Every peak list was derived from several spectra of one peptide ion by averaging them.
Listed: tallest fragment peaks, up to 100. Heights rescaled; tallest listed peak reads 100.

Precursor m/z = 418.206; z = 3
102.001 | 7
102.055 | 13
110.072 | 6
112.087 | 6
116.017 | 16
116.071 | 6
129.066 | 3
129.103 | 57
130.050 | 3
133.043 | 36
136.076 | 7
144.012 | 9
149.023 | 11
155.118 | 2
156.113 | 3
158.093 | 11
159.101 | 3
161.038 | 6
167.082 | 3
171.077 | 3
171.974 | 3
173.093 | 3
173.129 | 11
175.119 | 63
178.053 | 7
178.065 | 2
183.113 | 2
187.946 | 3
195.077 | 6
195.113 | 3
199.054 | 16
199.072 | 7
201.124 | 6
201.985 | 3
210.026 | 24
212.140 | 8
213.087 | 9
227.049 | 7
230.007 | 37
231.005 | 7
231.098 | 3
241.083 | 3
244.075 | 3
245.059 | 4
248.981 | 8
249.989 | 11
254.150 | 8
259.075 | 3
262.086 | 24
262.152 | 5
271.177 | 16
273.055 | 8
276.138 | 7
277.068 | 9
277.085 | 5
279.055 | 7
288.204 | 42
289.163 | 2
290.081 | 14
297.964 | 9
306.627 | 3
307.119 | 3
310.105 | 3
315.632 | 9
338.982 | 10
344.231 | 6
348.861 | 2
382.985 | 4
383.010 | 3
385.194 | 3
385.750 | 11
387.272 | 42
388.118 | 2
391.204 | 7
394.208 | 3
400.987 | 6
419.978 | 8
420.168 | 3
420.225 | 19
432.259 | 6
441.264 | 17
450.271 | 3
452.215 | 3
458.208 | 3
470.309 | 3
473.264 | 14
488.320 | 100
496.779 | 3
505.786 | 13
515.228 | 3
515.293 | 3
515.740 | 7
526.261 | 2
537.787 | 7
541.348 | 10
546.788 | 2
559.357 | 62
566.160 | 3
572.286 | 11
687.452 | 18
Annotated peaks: 175.12 (y1 +R), 288.20 (y2 +I), 387.27 (y3 +V), 488.32 (y4 +T), 559.36 (y5 +A), 687.45 (y6 +K), 344.23 (y6(2+)), 546.79 (y9(2+) +EEM(ox)), 290.08 (b2 +C(cam)E), 566.16 (b4 +EM(ox)), 158.09 (y1-NH3), 271.18 (y2-NH3), 470.31 (y4-H2O), 541.35 (y5-H2O), 473.26 (y8-H2O(2+)), 537.79 (y9-H2O(2+)), 133.04 (a1), 262.09 (a2), 173.09 (int AT), 173.13 (int TV-CO), 183.11 (int TV-H2O), 201.12 (int TV), 259.08 (int EM(ox)-H2O), 276.14 (int M(ox)K), 277.09 (int EM(ox)), 102.06 (imm E), 112.09 (imm R-NH3)
Sequence: C(cam)EEM(ox)KATVIR [0.99]
Formula: C50H89N15O18S2 | Monoisotopic mass: 1251.5951 Da | Order not fixed by the main ion series: E3-M4

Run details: Material from Homo sapiens was analysed. The experiment used HCD for fragmentation.